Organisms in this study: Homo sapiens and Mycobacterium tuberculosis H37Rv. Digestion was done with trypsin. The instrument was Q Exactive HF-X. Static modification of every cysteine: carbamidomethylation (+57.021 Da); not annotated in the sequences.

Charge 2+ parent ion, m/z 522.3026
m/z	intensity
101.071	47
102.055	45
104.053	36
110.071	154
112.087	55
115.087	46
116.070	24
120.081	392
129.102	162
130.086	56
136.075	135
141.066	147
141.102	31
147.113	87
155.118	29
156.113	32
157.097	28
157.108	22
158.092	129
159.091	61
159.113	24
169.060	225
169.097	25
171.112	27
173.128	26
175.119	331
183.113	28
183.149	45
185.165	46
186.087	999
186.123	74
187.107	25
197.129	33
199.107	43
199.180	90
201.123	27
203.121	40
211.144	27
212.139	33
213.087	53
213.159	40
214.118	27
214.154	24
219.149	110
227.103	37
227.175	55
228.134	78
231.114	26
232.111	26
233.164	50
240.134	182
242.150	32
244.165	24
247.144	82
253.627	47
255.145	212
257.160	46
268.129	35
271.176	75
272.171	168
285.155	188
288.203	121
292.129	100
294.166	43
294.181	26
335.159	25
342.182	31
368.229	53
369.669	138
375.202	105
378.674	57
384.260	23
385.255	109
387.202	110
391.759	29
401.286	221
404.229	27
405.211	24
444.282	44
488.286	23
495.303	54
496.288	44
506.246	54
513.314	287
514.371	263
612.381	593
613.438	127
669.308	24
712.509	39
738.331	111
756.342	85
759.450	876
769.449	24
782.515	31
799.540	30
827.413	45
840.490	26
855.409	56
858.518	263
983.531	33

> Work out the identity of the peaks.
175.119 (y1 +R), 272.171 (y2 +P), 385.255 (y3 +L), 513.314 (y4 +Q), 257.160 (y4²⁺), 612.381 (y5 +V), 759.450 (y6 +F), 858.518 (y7 +V), 186.087 (b2 +AN), 285.155 (b3 +V), 157.108 (y1-H2O), 255.145 (y2-NH3), 368.229 (y3-NH3), 495.303 (y4-H2O), 496.288 (y4-NH3), 169.060 (b2-NH3), 268.129 (b3-NH3), 158.092 (a2), 183.149 (int(LP-CO)), 186.123 (int(NV-CO)), 211.144 (int(LP)), 214.118 (int(NV)), 214.154 (int(QL-CO)), 219.149 (int(VF-CO)), 228.134 (int(VQ)), 242.150 (int(QL)), 247.144 (int(VF)), 375.202 (int(FVQ)), 488.286 (int(FVQL)), 101.071 (imm Q), 112.087 (imm R-NH3), 120.081 (imm F)

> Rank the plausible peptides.
1. ANVFVQLPR | 99%

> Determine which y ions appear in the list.
y1, y2, y3, y4, y5, y6 and y7.